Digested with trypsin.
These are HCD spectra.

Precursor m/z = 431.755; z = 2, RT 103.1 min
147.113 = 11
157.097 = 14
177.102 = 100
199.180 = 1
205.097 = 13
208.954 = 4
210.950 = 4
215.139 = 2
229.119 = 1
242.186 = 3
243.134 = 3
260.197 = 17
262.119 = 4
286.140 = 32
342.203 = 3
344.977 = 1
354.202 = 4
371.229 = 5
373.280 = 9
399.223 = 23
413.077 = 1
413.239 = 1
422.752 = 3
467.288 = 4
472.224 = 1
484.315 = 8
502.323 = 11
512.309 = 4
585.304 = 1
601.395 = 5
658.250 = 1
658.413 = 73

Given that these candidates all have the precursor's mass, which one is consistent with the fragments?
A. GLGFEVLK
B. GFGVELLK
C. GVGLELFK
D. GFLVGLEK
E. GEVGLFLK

B, namely GFGVELLK. b and y ion matches: 2 for A, 8 for B, 2 for C, 3 for D and 3 for E.

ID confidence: 0.99
Fragment ions:
y1 147.113
int. GV 157.097
a2 177.102
b2 205.097
int. EL-28 215.139
int. VE 229.119
y2-18 242.186
int. EL 243.134
y2 260.197
b3 262.119
int. GVE 286.140
int. VEL 342.203
y3 373.280
int. GVEL 399.223
prec-18^2 422.752
b5-18 472.224
y4-18 484.315
y4 502.323
b6-18 585.304
y5 601.395
y6 658.413